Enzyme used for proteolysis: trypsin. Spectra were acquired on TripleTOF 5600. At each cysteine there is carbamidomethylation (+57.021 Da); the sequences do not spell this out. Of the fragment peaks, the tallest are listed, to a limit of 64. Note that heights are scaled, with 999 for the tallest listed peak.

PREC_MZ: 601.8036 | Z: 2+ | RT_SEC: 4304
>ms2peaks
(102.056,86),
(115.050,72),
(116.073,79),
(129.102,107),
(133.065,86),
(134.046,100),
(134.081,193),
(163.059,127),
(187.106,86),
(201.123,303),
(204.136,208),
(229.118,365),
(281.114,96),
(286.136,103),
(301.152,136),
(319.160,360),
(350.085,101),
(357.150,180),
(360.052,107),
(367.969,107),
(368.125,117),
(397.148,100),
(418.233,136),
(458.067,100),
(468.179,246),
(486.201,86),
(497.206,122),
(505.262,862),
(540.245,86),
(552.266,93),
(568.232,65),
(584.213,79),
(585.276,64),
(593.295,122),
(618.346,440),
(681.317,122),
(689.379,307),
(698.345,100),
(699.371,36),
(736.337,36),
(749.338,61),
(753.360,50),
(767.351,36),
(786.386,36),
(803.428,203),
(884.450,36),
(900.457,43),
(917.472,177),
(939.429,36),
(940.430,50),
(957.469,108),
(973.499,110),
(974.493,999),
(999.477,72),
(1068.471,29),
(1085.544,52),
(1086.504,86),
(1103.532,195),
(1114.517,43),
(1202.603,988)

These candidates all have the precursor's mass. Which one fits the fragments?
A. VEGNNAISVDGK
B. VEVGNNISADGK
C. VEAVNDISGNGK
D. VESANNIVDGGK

Answer: A
Matched fragment ions of the b and y series: 16 for A, 8 for B, 6 for C and 6 for D.

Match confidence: firm
Annotated peaks: 204.136 = y2; 319.160 = y3; 418.233 = y4; 505.262 = y5; 618.346 = y6; 689.379 = y7; 803.428 = y8; 917.472 = y9; 974.493 = y10; 1103.532 = y11; 552.266 = y11^2; 229.118 = b2; 286.136 = b3; 698.345 = b7; 884.450 = b9; 999.477 = b10; 129.102 = y1-18; 187.106 = y2-17; 301.152 = y3-18; 957.469 = y10-17; 1086.504 = y11-17; 497.206 = b5-17; 568.232 = b6-17; 681.317 = b7-17; 201.123 = a2; 593.295 = parent-17^2; 1202.603 = parent; 357.150 = int(GNNA); 102.056 = immonium E